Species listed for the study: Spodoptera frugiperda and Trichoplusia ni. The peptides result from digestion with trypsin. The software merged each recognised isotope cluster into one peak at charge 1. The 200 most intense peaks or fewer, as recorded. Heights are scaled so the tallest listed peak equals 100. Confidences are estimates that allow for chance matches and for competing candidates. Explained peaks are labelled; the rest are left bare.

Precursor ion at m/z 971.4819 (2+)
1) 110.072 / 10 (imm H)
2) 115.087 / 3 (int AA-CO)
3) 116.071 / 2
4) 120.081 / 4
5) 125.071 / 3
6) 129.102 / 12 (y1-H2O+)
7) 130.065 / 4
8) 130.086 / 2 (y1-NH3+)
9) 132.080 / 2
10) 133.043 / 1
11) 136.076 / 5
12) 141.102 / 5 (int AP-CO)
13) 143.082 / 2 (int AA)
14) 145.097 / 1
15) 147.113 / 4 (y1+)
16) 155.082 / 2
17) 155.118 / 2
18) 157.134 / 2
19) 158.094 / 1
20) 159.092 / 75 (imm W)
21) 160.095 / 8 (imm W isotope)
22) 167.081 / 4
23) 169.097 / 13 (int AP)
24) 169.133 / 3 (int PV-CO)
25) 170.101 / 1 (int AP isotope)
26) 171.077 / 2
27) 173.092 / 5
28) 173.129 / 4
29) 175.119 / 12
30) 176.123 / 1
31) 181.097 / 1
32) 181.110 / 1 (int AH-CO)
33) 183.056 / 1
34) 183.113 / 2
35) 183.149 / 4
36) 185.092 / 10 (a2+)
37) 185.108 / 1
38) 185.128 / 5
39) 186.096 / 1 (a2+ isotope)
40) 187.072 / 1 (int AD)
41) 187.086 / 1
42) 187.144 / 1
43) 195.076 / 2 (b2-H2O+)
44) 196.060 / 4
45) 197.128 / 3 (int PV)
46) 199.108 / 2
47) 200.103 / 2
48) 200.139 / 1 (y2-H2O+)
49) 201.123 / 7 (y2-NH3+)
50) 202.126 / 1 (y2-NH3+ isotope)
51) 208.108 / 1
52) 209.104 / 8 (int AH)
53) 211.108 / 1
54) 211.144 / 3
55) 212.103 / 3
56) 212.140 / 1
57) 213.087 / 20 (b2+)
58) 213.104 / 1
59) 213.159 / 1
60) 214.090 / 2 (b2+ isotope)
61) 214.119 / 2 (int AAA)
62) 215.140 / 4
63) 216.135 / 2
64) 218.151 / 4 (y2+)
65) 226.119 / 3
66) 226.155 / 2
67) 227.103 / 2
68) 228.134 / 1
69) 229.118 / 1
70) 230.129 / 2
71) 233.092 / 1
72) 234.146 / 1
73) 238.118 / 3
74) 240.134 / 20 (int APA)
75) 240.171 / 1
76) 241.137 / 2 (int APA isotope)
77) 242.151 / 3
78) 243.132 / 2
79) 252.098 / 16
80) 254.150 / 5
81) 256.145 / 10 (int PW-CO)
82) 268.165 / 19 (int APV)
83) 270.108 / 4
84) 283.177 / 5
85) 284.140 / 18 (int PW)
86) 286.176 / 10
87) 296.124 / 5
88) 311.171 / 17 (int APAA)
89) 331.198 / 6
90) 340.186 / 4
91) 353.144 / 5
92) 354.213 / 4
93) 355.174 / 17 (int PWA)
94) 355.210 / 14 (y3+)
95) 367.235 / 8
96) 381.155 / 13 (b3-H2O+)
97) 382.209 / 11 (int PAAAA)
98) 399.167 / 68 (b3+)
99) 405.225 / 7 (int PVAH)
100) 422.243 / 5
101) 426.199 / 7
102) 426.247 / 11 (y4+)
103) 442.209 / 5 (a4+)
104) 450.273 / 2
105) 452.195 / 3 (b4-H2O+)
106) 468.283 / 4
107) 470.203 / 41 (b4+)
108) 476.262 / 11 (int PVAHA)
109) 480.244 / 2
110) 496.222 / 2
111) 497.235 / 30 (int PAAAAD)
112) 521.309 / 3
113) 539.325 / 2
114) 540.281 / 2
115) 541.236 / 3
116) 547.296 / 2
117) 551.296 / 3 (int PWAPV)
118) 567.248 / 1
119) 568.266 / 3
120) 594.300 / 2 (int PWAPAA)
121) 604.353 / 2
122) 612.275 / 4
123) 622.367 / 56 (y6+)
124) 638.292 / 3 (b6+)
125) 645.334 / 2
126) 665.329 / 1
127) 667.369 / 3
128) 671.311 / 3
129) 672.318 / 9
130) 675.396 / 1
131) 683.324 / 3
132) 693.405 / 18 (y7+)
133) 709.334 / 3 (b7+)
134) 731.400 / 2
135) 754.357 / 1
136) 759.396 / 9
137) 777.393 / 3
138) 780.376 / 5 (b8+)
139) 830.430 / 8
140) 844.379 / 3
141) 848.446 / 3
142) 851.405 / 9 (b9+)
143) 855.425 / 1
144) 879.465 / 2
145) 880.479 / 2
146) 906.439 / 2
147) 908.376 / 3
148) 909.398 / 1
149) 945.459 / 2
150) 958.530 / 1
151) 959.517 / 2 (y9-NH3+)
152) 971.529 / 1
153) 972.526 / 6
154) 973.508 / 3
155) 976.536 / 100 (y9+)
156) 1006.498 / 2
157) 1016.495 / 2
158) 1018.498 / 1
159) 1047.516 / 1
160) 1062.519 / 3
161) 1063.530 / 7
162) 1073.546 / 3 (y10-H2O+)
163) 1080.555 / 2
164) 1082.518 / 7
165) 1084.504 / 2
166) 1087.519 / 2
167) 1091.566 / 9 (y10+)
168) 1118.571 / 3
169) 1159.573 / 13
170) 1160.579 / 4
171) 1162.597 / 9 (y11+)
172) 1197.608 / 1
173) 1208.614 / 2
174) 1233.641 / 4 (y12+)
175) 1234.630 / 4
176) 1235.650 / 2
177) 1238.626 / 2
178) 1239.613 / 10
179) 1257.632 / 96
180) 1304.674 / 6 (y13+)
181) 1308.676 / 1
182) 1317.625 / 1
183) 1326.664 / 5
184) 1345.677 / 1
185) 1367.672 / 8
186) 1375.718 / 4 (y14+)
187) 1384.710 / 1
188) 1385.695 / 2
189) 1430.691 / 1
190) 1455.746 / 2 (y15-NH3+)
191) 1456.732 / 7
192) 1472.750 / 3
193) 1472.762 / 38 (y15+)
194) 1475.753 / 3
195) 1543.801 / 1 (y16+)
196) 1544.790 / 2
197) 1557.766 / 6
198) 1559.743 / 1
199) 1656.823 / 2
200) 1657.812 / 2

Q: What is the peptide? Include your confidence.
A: DPWAPAAAADPWAPVAHAK - confident, 99%

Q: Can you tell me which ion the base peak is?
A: The ion at m/z 976.536 is y9+, corresponding to the last 9 residues (PWAPVAHAK), charge 1+.